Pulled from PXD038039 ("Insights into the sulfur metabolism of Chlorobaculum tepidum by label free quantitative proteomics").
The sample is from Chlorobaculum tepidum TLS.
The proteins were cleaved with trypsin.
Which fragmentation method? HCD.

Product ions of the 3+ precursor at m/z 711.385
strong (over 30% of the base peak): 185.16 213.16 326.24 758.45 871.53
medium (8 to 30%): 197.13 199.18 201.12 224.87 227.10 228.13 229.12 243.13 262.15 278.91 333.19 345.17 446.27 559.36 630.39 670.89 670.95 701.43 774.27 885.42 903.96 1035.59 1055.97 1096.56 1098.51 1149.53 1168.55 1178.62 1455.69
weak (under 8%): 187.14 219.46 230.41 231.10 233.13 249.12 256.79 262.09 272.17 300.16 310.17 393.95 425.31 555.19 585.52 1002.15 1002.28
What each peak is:
y2 +SR: 262.15
y3 +A: 333.19
y4 +L: 446.27
y5 +L: 559.36
y6 +A: 630.39
y7 +A: 701.43
y8 +G: 758.45
y9 +L: 871.53
y20^2: 903.96
b2 +VL: 213.16
b3 +L: 326.24
b4 +V: 425.31
b13-H2O: 1096.56
a2: 185.16
internal VT: 201.12
Peptide call: VLLVTGSADGGGSM(+15.99)LGAALLASR
Conf.: very strong
Modifications: oxidation on M14; Elemental formula: C90H158N26O31S; Source protein: Bifunctional NAD(P)H-hydrate repair enzyme (nnrE, Q8KD16); Protein's organism: Chlorobaculum tepidum; Neutral mass: 2131.133 Da